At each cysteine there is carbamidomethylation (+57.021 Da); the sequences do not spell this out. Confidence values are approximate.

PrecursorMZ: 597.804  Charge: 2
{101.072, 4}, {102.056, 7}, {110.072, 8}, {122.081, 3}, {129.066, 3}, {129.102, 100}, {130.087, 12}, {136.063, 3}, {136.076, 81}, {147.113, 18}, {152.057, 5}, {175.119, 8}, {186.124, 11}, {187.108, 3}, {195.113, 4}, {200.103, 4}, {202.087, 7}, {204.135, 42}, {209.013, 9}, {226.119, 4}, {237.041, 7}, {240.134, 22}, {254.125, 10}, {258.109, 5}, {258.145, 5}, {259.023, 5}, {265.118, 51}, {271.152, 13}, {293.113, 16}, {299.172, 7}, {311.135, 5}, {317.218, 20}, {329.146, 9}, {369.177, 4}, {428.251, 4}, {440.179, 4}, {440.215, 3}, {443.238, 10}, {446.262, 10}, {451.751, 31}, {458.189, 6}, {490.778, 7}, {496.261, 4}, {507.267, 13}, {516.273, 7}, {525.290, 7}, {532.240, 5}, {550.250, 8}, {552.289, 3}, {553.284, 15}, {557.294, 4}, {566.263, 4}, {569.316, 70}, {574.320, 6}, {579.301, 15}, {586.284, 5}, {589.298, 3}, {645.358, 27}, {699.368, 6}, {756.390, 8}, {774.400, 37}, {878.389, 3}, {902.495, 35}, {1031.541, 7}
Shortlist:
- YEKEAQELGK (near certain, 99%)
Mods: none
Formula: C52H83N13O19
Intensity explained: 72%
Backbone bonds with an ion: 9 of 9
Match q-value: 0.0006
Stretches of unproven order: none
Fragment annotation: 147.11 [y(1)], 204.14 [y(2)], 317.22 [y(3)], 446.26 [y(4)], 574.32 [y(5)], 645.36 [y(6)], 774.40 [y(7)], 902.50 [y(8)], 451.75 [y(8)++], 1031.54 [y(9)], 516.27 [y(9)++], 293.11 [b(2)], 550.25 [b(4)], 878.39 [b(7)], 129.10 [y(1)-H2O], 130.09 [y(1)-NH3], 186.12 [y(2)-H2O], 187.11 [y(2)-NH3], 428.25 [y(4)-H2O], 557.29 [y(5)-NH3], 756.39 [y(7)-H2O], 443.24 [y(8)-NH3++], 507.27 [y(9)-H2O++], 532.24 [b(4)-H2O], 265.12 [a(2)], 200.10 [internal AQ], 240.13 [internal EK-H2O], 258.11 [internal QE], 258.15 [internal EK], 311.14 [internal EAQ-H2O], 329.15 [internal EAQ], 458.19 [internal EAQE], 101.07 [imm(Q)], 102.06 [imm(E)], 136.08 [imm(Y)]

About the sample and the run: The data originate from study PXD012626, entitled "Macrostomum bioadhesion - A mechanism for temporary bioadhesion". The material is from Macrostomum lignano. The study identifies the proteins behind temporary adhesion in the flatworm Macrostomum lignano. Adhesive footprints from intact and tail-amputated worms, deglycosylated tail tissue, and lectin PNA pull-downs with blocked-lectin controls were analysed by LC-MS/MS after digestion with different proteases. Sample details: strain: DV1. Peptides were produced with trypsin as the protease. Run on Q Exactive, fragmented with HCD.